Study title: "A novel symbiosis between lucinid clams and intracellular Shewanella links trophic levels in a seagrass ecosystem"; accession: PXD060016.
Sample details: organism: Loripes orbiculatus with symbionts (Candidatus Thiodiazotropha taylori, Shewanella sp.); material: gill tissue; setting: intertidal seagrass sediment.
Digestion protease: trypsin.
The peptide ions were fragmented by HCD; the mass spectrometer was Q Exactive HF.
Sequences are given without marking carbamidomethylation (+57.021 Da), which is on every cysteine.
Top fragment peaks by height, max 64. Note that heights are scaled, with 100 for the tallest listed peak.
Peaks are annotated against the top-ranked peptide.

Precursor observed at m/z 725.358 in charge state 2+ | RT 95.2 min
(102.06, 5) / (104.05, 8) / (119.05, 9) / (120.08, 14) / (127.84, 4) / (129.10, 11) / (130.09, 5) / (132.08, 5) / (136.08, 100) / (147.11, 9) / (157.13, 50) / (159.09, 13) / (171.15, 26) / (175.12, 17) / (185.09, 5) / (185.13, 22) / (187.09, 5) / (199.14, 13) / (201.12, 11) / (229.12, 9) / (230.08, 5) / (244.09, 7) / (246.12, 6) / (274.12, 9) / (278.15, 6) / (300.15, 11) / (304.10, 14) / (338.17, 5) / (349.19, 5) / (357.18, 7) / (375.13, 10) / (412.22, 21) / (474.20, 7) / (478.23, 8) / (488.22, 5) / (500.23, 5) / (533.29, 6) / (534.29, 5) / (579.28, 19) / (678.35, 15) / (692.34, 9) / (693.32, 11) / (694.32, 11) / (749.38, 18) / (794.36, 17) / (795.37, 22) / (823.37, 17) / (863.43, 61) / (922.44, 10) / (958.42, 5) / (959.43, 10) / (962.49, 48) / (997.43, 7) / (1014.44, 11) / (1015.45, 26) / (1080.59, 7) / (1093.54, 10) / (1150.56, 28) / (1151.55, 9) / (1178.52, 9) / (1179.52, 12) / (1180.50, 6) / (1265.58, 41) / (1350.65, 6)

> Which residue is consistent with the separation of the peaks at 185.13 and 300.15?
The peaks are 115.02 apart, matching aspartate (D) with residue mass 115.03.

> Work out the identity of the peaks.
147.11 -> y1 +K, 278.15 -> y2 +M, 349.19 -> y3 +A, 478.23 -> y4 +E, 579.28 -> y5 +T, 678.35 -> y6 +V, 749.38 -> y7 +A, 863.43 -> y8 +N, 962.49 -> y9 +V, 1093.54 -> y10 +M, 1150.56 -> y11 +G, 1265.58 -> y12 +D, 185.13 -> b2 +AL, 300.15 -> b3 +D, 357.18 -> b4 +G, 488.22 -> b5 +M, 129.10 -> y1-H2O, 130.09 -> y1-NH3, 157.13 -> a2, 201.12 -> internal VT, 229.12 -> internal LD, 304.10 -> internal DGM, 102.06 -> imm. E, 104.05 -> imm. M

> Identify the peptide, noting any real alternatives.
ALDGMVNAVTEAMK
Confidence: very high

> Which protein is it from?
HU family DNA-binding protein (JAZ07_18900, A0A9E4N6J7, Candidatus Thiodiazotropha), residues 24 to 37.

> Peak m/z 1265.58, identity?
m/z 1265.58 corresponds to y12, i.e. the last 12 residues (DGMVNAVTEAMK), charge 1+.

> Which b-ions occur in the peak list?
b2, b3, b4 and b5.

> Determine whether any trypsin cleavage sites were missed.
Count: 0.